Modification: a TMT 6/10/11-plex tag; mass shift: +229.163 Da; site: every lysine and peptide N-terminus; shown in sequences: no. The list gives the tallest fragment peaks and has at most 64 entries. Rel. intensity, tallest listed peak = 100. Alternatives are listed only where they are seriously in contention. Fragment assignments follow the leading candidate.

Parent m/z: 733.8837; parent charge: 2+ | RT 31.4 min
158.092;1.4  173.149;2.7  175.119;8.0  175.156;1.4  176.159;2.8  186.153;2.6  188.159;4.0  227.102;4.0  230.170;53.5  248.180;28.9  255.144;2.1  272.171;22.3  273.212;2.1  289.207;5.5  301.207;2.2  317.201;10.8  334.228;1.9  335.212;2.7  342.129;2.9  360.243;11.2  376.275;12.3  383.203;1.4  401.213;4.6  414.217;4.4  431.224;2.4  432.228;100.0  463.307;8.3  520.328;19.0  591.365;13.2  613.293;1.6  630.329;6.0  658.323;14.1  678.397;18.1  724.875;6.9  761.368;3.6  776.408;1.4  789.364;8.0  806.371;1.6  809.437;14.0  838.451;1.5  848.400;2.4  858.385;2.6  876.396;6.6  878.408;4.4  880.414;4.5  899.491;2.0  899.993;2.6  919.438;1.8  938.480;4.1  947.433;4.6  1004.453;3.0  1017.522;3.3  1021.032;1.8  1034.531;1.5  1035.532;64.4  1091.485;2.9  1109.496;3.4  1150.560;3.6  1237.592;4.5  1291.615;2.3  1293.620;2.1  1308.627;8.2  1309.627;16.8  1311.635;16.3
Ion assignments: 376.275 -> y(1) +K, 463.307 -> y(2) +S, 520.328 -> y(3) +G, 591.365 -> y(4) +A, 678.397 -> y(5) +S, 809.437 -> y(6) +M, 938.480 -> y(7) +E, 1035.532 -> y(8) +P, 1150.560 -> y(9) +D, 317.201 -> b(1) +S, 432.228 -> b(2) +D, 658.323 -> b(4) +PE, 789.364 -> b(5) +M, 876.396 -> b(6) +S, 947.433 -> b(7) +A, 1004.453 -> b(8) +G, 1091.485 -> b(9) +S, 1017.522 -> y(8)-H2O, 414.217 -> b(2)-H2O, 858.385 -> b(6)-H2O, 289.207 -> a(1), 630.329 -> a(4), 761.368 -> a(5), 848.400 -> a(6), 919.438 -> a(7), 724.875 -> prec-H2O^2+, 227.102 -> int(PE), 342.129 -> int(DPE), 230.170 -> whole tag
Matches: {"SDPEMSAGSK": "near certain"}
Formula: C55[13C]8H105N13[15N]2O22S; Calculated mass: 1465.7488 Da; Mass error: +2.7 ppm; Bonds covered: 9 of 9; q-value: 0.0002; Neutral mass: 1465.753 Da; Order taken from the database: none

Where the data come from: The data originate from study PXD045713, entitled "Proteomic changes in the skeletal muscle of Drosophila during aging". Material from Drosophila melanogaster was analysed. Sample details: run type: fraction series; strain: w1118; material: thorax (skeletal muscle), male; mixed conditions: age 1 week and 8 weeks; fraction: 2. Protein cleavage by trypsin. How were the spectra acquired? On Orbitrap Fusion, using HCD.